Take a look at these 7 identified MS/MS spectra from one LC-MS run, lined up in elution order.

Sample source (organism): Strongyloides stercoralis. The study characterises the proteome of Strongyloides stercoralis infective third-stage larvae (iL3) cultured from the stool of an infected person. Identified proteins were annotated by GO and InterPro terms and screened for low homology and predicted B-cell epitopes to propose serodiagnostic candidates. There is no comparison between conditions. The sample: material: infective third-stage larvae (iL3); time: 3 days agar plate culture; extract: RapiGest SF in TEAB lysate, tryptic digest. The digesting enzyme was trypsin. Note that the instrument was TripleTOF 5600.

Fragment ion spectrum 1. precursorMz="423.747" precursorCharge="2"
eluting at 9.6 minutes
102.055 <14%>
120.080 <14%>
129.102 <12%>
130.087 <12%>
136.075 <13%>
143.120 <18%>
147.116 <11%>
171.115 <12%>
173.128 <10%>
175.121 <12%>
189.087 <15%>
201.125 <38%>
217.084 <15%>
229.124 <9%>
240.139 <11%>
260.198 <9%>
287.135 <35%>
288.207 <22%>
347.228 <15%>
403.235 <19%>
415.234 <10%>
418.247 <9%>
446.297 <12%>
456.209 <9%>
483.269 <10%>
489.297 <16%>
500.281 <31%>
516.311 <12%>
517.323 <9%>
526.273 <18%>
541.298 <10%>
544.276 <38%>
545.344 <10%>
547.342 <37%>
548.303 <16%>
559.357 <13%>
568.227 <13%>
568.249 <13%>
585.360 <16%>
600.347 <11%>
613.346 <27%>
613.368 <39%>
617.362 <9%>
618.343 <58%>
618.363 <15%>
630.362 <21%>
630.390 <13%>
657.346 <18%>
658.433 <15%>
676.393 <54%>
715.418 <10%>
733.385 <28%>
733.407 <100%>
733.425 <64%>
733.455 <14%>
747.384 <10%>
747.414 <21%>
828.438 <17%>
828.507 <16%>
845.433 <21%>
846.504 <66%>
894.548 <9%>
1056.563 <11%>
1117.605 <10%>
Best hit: LGETVSIK - 0.90
Modified residues: none; Explained intensity: 27%
Fragment annotation:
102.055 <14%> "immonium E"
120.080 <14%> "none"
129.102 <12%> "y1-H2O"
130.087 <12%> "y1-NH3"
136.075 <13%> "none"
143.120 <18%> "a2"
147.116 <11%> "y1"
171.115 <12%> "b2"
173.128 <10%> "none"
175.121 <12%> "none"
189.087 <15%> "none"
201.125 <38%> "none"
217.084 <15%> "none"
229.124 <9%> "none"
240.139 <11%> "none"
260.198 <9%> "y2"
287.135 <35%> "none"
288.207 <22%> "none"
347.228 <15%> "y3"
403.235 <19%> "none"
415.234 <10%> "precursor-NH3++"
418.247 <9%> "none"
446.297 <12%> "y4"
456.209 <9%> "none"
483.269 <10%> "none"
489.297 <16%> "none"
500.281 <31%> "b5"
516.311 <12%> "none"
517.323 <9%> "none"
526.273 <18%> "none"
541.298 <10%> "none"
544.276 <38%> "none"
545.344 <10%> "none"
547.342 <37%> "y5"
548.303 <16%> "none"
559.357 <13%> "none"
568.227 <13%> "none"
568.249 <13%> "none"
585.360 <16%> "none"
600.347 <11%> "none"
613.346 <27%> "none"
613.368 <39%> "none"
617.362 <9%> "none"
618.343 <58%> "none"
618.363 <15%> "none"
630.362 <21%> "none"
630.390 <13%> "none"
657.346 <18%> "none"
658.433 <15%> "none"
676.393 <54%> "y6"
715.418 <10%> "none"
733.385 <28%> "none"
733.407 <100%> "y7"
733.425 <64%> "none"
733.455 <14%> "none"
747.384 <10%> "none"
747.414 <21%> "none"
828.438 <17%> "none"
828.507 <16%> "none"
845.433 <21%> "none"
846.504 <66%> "none"
894.548 <9%> "none"
1056.563 <11%> "none"
1117.605 <10%> "none"

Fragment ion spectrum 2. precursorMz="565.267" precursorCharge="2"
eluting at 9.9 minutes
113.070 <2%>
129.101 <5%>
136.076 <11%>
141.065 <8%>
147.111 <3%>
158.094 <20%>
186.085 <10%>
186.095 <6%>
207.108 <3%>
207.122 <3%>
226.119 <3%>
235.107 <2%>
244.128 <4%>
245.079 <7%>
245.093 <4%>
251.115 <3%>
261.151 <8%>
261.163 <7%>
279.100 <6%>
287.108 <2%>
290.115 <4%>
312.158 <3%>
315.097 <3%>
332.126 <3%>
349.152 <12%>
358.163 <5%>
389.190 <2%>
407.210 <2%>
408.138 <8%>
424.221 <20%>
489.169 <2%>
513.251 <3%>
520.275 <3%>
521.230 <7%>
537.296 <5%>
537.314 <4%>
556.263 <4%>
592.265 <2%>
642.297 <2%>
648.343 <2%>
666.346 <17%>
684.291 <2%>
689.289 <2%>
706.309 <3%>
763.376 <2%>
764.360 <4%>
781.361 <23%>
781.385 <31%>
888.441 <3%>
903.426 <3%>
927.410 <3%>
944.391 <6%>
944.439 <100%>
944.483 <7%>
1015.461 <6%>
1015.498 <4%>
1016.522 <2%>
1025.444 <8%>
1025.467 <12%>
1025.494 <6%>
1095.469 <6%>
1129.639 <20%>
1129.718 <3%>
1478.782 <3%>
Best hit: NAYDELYNK - 0.99
Modified residues: none; Explained intensity: 57%; Organism: Strongyloides stercoralis
Fragment annotation:
113.070 <2%> "none"
129.101 <5%> "y1-H2O"
136.076 <11%> "immonium Y"
141.065 <8%> "none"
147.111 <3%> "y1"
158.094 <20%> "a2"
186.085 <10%> "b2"
186.095 <6%> "none"
207.108 <3%> "none"
207.122 <3%> "none"
226.119 <3%> "none"
235.107 <2%> "int. AY"
244.128 <4%> "y2-NH3"
245.079 <7%> "none"
245.093 <4%> "none"
251.115 <3%> "none"
261.151 <8%> "y2"
261.163 <7%> "none"
279.100 <6%> "none"
287.108 <2%> "none"
290.115 <4%> "none"
312.158 <3%> "none"
315.097 <3%> "none"
332.126 <3%> "b3-NH3"
349.152 <12%> "b3"
358.163 <5%> "none"
389.190 <2%> "none"
407.210 <2%> "none"
408.138 <8%> "int. YDE"
424.221 <20%> "y3"
489.169 <2%> "none"
513.251 <3%> "none"
520.275 <3%> "y4-NH3"
521.230 <7%> "none"
537.296 <5%> "y4"
537.314 <4%> "none"
556.263 <4%> "precursor-H2O++"
592.265 <2%> "none"
642.297 <2%> "none"
648.343 <2%> "y5-H2O"
666.346 <17%> "y5"
684.291 <2%> "none"
689.289 <2%> "b6-NH3"
706.309 <3%> "b6"
763.376 <2%> "y6-H2O"
764.360 <4%> "y6-NH3"
781.361 <23%> "y6"
781.385 <31%> "none"
888.441 <3%> "none"
903.426 <3%> "none"
927.410 <3%> "y7-NH3"
944.391 <6%> "none"
944.439 <100%> "y7"
944.483 <7%> "none"
1015.461 <6%> "y8"
1015.498 <4%> "none"
1016.522 <2%> "none"
1025.444 <8%> "none"
1025.467 <12%> "none"
1025.494 <6%> "none"
1095.469 <6%> "none"
1129.639 <20%> "none"
1129.718 <3%> "none"
1478.782 <3%> "none"

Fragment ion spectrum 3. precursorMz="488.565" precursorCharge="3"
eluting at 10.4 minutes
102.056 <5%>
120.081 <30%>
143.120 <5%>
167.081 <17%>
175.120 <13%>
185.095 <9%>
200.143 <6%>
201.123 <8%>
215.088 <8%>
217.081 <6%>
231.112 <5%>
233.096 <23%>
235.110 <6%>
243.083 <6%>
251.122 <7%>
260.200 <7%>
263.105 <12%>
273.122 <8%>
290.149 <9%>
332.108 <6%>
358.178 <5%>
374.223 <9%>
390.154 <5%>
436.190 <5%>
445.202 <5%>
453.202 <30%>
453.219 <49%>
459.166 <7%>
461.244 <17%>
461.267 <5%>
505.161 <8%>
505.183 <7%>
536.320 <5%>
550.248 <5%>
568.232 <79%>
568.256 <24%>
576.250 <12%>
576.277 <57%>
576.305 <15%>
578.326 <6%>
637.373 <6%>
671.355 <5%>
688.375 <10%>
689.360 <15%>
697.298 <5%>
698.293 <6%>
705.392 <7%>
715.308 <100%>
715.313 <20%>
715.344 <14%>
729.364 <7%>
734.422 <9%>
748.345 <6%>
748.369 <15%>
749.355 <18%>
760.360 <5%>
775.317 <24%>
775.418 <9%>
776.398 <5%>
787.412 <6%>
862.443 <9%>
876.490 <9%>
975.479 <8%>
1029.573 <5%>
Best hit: TDDLSNELDSAQR - 0.99
Modified residues: none; Explained intensity: 17%
Fragment annotation:
102.056 <5%> "immonium E"
120.081 <30%> "none"
143.120 <5%> "none"
167.081 <17%> "none"
175.120 <13%> "y1"
185.095 <9%> "none"
200.143 <6%> "none"
201.123 <8%> "none"
215.088 <8%> "none"
217.081 <6%> "b2"
231.112 <5%> "none"
233.096 <23%> "none"
235.110 <6%> "none"
243.083 <6%> "none"
251.122 <7%> "none"
260.200 <7%> "none"
263.105 <12%> "none"
273.122 <8%> "none"
290.149 <9%> "none"
332.108 <6%> "b3"
358.178 <5%> "none"
374.223 <9%> "none"
390.154 <5%> "none"
436.190 <5%> "none"
445.202 <5%> "none"
453.202 <30%> "none"
453.219 <49%> "none"
459.166 <7%> "none"
461.244 <17%> "y4"
461.267 <5%> "none"
505.161 <8%> "none"
505.183 <7%> "none"
536.320 <5%> "none"
550.248 <5%> "none"
568.232 <79%> "none"
568.256 <24%> "none"
576.250 <12%> "none"
576.277 <57%> "y5"
576.305 <15%> "none"
578.326 <6%> "none"
637.373 <6%> "none"
671.355 <5%> "y6-H2O"
688.375 <10%> "none"
689.360 <15%> "y6"
697.298 <5%> "none"
698.293 <6%> "none"
705.392 <7%> "none"
715.308 <100%> "none"
715.313 <20%> "none"
715.344 <14%> "none"
729.364 <7%> "none"
734.422 <9%> "none"
748.345 <6%> "none"
748.369 <15%> "none"
749.355 <18%> "none"
760.360 <5%> "none"
775.317 <24%> "b7"
775.418 <9%> "none"
776.398 <5%> "none"
787.412 <6%> "none"
862.443 <9%> "none"
876.490 <9%> "none"
975.479 <8%> "none"
1029.573 <5%> "none"

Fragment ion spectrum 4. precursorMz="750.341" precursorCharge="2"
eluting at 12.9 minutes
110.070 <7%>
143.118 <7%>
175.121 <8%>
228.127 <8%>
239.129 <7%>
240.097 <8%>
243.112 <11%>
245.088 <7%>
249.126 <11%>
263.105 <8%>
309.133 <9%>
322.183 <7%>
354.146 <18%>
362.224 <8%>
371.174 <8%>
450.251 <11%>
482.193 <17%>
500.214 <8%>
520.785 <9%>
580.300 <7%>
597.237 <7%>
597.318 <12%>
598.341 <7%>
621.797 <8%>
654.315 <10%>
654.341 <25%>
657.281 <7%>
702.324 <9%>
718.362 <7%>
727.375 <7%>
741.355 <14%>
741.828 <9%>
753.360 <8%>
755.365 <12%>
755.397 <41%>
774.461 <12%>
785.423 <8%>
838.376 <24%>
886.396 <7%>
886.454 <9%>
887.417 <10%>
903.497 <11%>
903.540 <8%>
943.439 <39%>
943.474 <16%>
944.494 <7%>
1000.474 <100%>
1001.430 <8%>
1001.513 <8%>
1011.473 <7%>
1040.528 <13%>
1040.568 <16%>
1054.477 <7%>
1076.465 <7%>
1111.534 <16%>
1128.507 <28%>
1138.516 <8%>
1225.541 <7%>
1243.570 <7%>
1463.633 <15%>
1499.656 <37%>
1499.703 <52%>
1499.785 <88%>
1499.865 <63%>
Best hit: EGANQGGMTGFGAFR - 0.99
Modified residues: none; Explained intensity: 34%
Fragment annotation:
110.070 <7%> "none"
143.118 <7%> "none"
175.121 <8%> "y1"
228.127 <8%> "none"
239.129 <7%> "none"
240.097 <8%> "b3-H2O"
243.112 <11%> "int. GAN"
245.088 <7%> "none"
249.126 <11%> "none"
263.105 <8%> "none"
309.133 <9%> "none"
322.183 <7%> "y2"
354.146 <18%> "b4-H2O"
362.224 <8%> "none"
371.174 <8%> "none"
450.251 <11%> "y4"
482.193 <17%> "b5-H2O"
500.214 <8%> "b5"
520.785 <9%> "none"
580.300 <7%> "y5-NH3"
597.237 <7%> "b7-NH3"
597.318 <12%> "y5"
598.341 <7%> "none"
621.797 <8%> "y12++"
654.315 <10%> "none"
654.341 <25%> "y6"
657.281 <7%> "none"
702.324 <9%> "none"
718.362 <7%> "none"
727.375 <7%> "none"
741.355 <14%> "none"
741.828 <9%> "precursor-NH3++"
753.360 <8%> "none"
755.365 <12%> "none"
755.397 <41%> "y7"
774.461 <12%> "none"
785.423 <8%> "none"
838.376 <24%> "none"
886.396 <7%> "none"
886.454 <9%> "none"
887.417 <10%> "none"
903.497 <11%> "none"
903.540 <8%> "none"
943.439 <39%> "y9"
943.474 <16%> "none"
944.494 <7%> "none"
1000.474 <100%> "y10"
1001.430 <8%> "none"
1001.513 <8%> "none"
1011.473 <7%> "none"
1040.528 <13%> "none"
1040.568 <16%> "none"
1054.477 <7%> "none"
1076.465 <7%> "none"
1111.534 <16%> "none"
1128.507 <28%> "none"
1138.516 <8%> "none"
1225.541 <7%> "y12-NH3"
1243.570 <7%> "none"
1463.633 <15%> "none"
1499.656 <37%> "none"
1499.703 <52%> "none"
1499.785 <88%> "none"
1499.865 <63%> "none"

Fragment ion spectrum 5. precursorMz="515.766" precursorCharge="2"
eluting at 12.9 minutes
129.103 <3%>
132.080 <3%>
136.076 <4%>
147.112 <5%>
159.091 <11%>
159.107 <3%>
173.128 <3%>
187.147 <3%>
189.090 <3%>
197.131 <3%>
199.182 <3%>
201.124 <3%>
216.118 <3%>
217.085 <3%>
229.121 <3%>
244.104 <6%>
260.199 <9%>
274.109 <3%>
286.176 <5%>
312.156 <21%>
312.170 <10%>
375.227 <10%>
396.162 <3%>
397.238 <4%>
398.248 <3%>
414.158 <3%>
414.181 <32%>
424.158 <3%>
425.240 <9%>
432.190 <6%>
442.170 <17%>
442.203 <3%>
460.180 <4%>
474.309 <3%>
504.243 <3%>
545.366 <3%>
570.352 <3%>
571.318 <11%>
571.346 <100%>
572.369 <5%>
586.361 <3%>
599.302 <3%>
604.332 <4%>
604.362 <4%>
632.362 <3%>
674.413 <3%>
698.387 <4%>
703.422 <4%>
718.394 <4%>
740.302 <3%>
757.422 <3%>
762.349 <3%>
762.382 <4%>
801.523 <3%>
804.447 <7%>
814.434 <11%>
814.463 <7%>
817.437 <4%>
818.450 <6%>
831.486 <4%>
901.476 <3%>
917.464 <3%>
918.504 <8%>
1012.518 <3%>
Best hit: ESGWPVDIK - 0.99
Modified residues: none; Explained intensity: 51%
Fragment annotation:
129.103 <3%> "y1-H2O"
132.080 <3%> "none"
136.076 <4%> "none"
147.112 <5%> "y1"
159.091 <11%> "immonium W"
159.107 <3%> "none"
173.128 <3%> "none"
187.147 <3%> "none"
189.090 <3%> "a2"
197.131 <3%> "none"
199.182 <3%> "none"
201.124 <3%> "none"
216.118 <3%> "none"
217.085 <3%> "b2"
229.121 <3%> "none"
244.104 <6%> "none"
260.199 <9%> "y2"
274.109 <3%> "b3"
286.176 <5%> "y5++"
312.156 <21%> "int. PVD"
312.170 <10%> "none"
375.227 <10%> "y3"
396.162 <3%> "none"
397.238 <4%> "none"
398.248 <3%> "none"
414.158 <3%> "none"
414.181 <32%> "none"
424.158 <3%> "none"
425.240 <9%> "int. PVDI"
432.190 <6%> "a4"
442.170 <17%> "b4-H2O"
442.203 <3%> "none"
460.180 <4%> "b4"
474.309 <3%> "none"
504.243 <3%> "none"
545.366 <3%> "none"
570.352 <3%> "none"
571.318 <11%> "none"
571.346 <100%> "y5"
572.369 <5%> "none"
586.361 <3%> "none"
599.302 <3%> "none"
604.332 <4%> "none"
604.362 <4%> "none"
632.362 <3%> "none"
674.413 <3%> "none"
698.387 <4%> "none"
703.422 <4%> "none"
718.394 <4%> "none"
740.302 <3%> "none"
757.422 <3%> "y6"
762.349 <3%> "none"
762.382 <4%> "none"
801.523 <3%> "none"
804.447 <7%> "none"
814.434 <11%> "y7"
814.463 <7%> "none"
817.437 <4%> "none"
818.450 <6%> "none"
831.486 <4%> "none"
901.476 <3%> "y8"
917.464 <3%> "none"
918.504 <8%> "none"
1012.518 <3%> "none"

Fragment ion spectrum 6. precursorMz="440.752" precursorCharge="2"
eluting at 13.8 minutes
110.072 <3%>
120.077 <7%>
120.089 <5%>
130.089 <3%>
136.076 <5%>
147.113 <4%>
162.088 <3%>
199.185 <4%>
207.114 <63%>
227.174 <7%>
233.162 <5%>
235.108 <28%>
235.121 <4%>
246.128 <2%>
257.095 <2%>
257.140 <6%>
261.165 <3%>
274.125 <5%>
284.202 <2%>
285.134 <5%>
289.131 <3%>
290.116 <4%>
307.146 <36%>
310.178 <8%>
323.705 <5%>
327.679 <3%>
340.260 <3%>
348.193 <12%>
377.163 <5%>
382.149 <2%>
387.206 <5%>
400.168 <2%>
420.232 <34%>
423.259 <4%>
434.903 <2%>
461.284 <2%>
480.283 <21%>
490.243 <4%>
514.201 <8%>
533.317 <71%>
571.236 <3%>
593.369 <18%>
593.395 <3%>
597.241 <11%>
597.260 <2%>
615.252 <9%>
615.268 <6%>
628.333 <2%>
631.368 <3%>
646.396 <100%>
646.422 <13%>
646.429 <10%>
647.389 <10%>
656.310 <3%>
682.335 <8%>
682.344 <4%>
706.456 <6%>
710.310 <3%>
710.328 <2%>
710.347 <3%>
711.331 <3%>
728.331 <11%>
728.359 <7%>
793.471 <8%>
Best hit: SFILLC[+57.0215]K - 0.99
Modified residues: carbamidomethylation on C6; Explained intensity: 58%; Organism: Strongyloides stercoralis
Fragment annotation:
110.072 <3%> "none"
120.077 <7%> "none"
120.089 <5%> "none"
130.089 <3%> "y1-NH3"
136.076 <5%> "none"
147.113 <4%> "y1"
162.088 <3%> "none"
199.185 <4%> "none"
207.114 <63%> "a2"
227.174 <7%> "none"
233.162 <5%> "none"
235.108 <28%> "b2"
235.121 <4%> "none"
246.128 <2%> "int. LC[+57.0215]-CO"
257.095 <2%> "none"
257.140 <6%> "none"
261.165 <3%> "none"
274.125 <5%> "int. LC[+57.0215]"
284.202 <2%> "none"
285.134 <5%> "none"
289.131 <3%> "none"
290.116 <4%> "y2-NH3"
307.146 <36%> "y2"
310.178 <8%> "none"
323.705 <5%> "y5++"
327.679 <3%> "none"
340.260 <3%> "int. ILL"
348.193 <12%> "b3"
377.163 <5%> "none"
382.149 <2%> "none"
387.206 <5%> "none"
400.168 <2%> "none"
420.232 <34%> "y3"
423.259 <4%> "none"
434.903 <2%> "none"
461.284 <2%> "b4"
480.283 <21%> "none"
490.243 <4%> "none"
514.201 <8%> "none"
533.317 <71%> "y4"
571.236 <3%> "none"
593.369 <18%> "none"
593.395 <3%> "none"
597.241 <11%> "none"
597.260 <2%> "none"
615.252 <9%> "none"
615.268 <6%> "none"
628.333 <2%> "none"
631.368 <3%> "none"
646.396 <100%> "y5"
646.422 <13%> "none"
646.429 <10%> "none"
647.389 <10%> "none"
656.310 <3%> "none"
682.335 <8%> "none"
682.344 <4%> "none"
706.456 <6%> "none"
710.310 <3%> "none"
710.328 <2%> "none"
710.347 <3%> "none"
711.331 <3%> "none"
728.331 <11%> "none"
728.359 <7%> "none"
793.471 <8%> "y6"

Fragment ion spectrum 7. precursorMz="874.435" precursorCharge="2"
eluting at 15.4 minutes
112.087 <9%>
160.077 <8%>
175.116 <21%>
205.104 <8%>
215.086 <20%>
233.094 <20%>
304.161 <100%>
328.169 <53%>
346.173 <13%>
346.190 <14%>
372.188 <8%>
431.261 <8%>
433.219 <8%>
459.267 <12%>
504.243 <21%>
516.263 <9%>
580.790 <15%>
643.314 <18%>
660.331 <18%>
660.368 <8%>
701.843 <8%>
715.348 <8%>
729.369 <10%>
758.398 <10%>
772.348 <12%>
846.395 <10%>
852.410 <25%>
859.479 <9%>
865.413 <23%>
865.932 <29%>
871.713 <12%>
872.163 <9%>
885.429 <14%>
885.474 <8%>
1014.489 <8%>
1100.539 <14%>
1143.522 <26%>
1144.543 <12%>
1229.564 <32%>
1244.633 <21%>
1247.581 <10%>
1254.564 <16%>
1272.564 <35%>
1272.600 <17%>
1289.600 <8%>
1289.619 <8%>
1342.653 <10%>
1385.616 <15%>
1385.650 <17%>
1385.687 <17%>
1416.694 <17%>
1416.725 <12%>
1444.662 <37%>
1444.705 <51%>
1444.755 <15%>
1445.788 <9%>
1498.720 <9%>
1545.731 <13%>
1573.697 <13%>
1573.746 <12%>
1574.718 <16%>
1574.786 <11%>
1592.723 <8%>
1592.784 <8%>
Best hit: MTLLEEELERAEER - 0.99
Modified residues: none; Explained intensity: 59%
Fragment annotation:
112.087 <9%> "immonium R-NH3"
160.077 <8%> "none"
175.116 <21%> "y1"
205.104 <8%> "a2"
215.086 <20%> "b2-H2O"
233.094 <20%> "b2"
304.161 <100%> "y2"
328.169 <53%> "b3-H2O"
346.173 <13%> "b3"
346.190 <14%> "none"
372.188 <8%> "none"
431.261 <8%> "none"
433.219 <8%> "none"
459.267 <12%> "b4"
504.243 <21%> "y4"
516.263 <9%> "y8++"
580.790 <15%> "y9++"
643.314 <18%> "y5-NH3"
660.331 <18%> "y5"
660.368 <8%> "none"
701.843 <8%> "y11++"
715.348 <8%> "none"
729.369 <10%> "none"
758.398 <10%> "y12++"
772.348 <12%> "y6-NH3"
846.395 <10%> "b7"
852.410 <25%> "none"
859.479 <9%> "none"
865.413 <23%> "precursor-H2O++"
865.932 <29%> "precursor-NH3++"
871.713 <12%> "none"
872.163 <9%> "none"
885.429 <14%> "y7-NH3"
885.474 <8%> "none"
1014.489 <8%> "y8-NH3"
1100.539 <14%> "none"
1143.522 <26%> "y9-NH3"
1144.543 <12%> "none"
1229.564 <32%> "none"
1244.633 <21%> "b10"
1247.581 <10%> "none"
1254.564 <16%> "none"
1272.564 <35%> "y10-NH3"
1272.600 <17%> "none"
1289.600 <8%> "y10"
1289.619 <8%> "none"
1342.653 <10%> "none"
1385.616 <15%> "none"
1385.650 <17%> "y11-NH3"
1385.687 <17%> "none"
1416.694 <17%> "none"
1416.725 <12%> "none"
1444.662 <37%> "none"
1444.705 <51%> "b12"
1444.755 <15%> "none"
1445.788 <9%> "none"
1498.720 <9%> "y12-NH3"
1545.731 <13%> "none"
1573.697 <13%> "none"
1573.746 <12%> "b13"
1574.718 <16%> "none"
1574.786 <11%> "none"
1592.723 <8%> "none"
1592.784 <8%> "none"